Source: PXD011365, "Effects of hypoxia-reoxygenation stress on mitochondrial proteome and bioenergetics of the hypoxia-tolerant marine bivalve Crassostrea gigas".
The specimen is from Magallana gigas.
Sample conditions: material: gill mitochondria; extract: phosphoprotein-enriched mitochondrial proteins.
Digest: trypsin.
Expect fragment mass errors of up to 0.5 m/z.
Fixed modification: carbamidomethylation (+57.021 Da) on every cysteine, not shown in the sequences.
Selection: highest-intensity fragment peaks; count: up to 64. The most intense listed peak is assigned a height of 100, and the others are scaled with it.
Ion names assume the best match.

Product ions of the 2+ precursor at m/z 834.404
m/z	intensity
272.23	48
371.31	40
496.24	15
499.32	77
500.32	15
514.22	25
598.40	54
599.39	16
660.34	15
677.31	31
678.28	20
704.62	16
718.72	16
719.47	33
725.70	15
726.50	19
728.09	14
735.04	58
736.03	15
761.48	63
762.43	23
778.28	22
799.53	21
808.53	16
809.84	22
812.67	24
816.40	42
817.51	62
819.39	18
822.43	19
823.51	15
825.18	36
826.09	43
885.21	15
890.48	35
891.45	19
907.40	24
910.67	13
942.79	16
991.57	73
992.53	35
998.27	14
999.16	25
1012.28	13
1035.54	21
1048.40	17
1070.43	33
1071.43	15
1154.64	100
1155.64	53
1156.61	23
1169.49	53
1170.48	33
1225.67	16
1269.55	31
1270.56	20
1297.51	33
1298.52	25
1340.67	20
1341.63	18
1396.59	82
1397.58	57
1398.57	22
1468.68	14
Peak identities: [(272.23, "y2"), (371.31, "y3"), (496.24, "b5-H2O"), (499.32, "y4"), (500.32, "y4 isotope"), (514.22, "b5"), (598.40, "y5"), (599.39, "y5 isotope"), (660.34, "b6-NH3"), (677.31, "b6"), (735.04, "y12²⁺"), (761.48, "y6"), (762.43, "y6 isotope"), (778.28, "b7"), (825.18, "precursor-H2O²⁺"), (890.48, "y7"), (891.45, "y7 isotope"), (907.40, "b8"), (991.57, "y8"), (992.53, "y8 isotope"), (1070.43, "b9"), (1071.43, "b9 isotope"), (1154.64, "y9"), (1155.64, "y9 isotope"), (1169.49, "b10"), (1170.48, "b10 isotope"), (1269.55, "y10"), (1270.56, "y10 isotope"), (1297.51, "b11"), (1298.52, "b11 isotope"), (1340.67, "y11"), (1341.63, "y11 isotope"), (1396.59, "b12"), (1397.58, "b12 isotope"), (1468.68, "y12")]
Sequences that fit:
- AQQADYTEYVQVPR - 0.99
Molecular formula: C73H110N20O25
Monoisotopic mass: 1666.7951 Da
Backbone bonds with an ion: 11 of 13
Observed mass: 1666.793 Da
Order not fixed by the main ion series: A1-Q2, P13-R14